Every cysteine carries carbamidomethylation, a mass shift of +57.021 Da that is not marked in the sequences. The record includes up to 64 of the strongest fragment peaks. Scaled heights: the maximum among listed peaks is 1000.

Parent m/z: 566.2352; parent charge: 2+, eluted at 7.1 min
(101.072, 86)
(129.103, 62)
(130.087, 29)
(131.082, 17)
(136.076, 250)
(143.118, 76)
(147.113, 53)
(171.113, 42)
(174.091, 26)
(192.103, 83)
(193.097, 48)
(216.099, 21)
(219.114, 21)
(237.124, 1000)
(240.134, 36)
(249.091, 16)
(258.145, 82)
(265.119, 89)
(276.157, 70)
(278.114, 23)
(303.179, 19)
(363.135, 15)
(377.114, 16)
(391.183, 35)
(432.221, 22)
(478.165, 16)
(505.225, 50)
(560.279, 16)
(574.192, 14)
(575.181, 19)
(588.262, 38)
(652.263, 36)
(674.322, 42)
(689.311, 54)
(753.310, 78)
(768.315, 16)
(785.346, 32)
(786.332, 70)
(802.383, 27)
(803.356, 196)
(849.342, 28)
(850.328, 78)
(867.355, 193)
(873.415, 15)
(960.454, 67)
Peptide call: TYNTM[Oxidation]NDEK
Probability: 99%
Theoretical neutral mass: 1130.4550 Da
Cleavages seen: 7 of 8
Source protein: Uncharacterized protein (D9Q98_003391, A0A9D4YZD9)
Ions assigned:
ion	m/z
y1	147.113
y2	276.157
y3	391.183
y4	505.225
y5	652.263
y6	753.310
y7	867.355
b2	265.119
y1-H2O	129.103
y1-NH3	130.087
y2-H2O	258.145
y5-CH4SO	588.262
y6-CH4SO	689.311
y7-CH4SO	803.356
y7-H2O	849.342
y7-NH3	850.328
a2	237.124
internal-NT	216.099
internal-TM[Oxidation]	249.091
internal-YN	278.114
internal-NTM[Oxidation]	363.135
internal-M[Oxidation]ND	377.114
internal-TM[Oxidation]ND	478.165
immonium Y	136.076

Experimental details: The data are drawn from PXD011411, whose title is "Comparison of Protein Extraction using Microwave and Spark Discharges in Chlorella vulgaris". organism=Chlorella vulgaris. Recorded for this sample: material: whole cells; treatment: spark discharge; extract: pellet; time: directly processed. Digestion: trypsin. Precursors were fragmented using HCD; instrument: Q Exactive.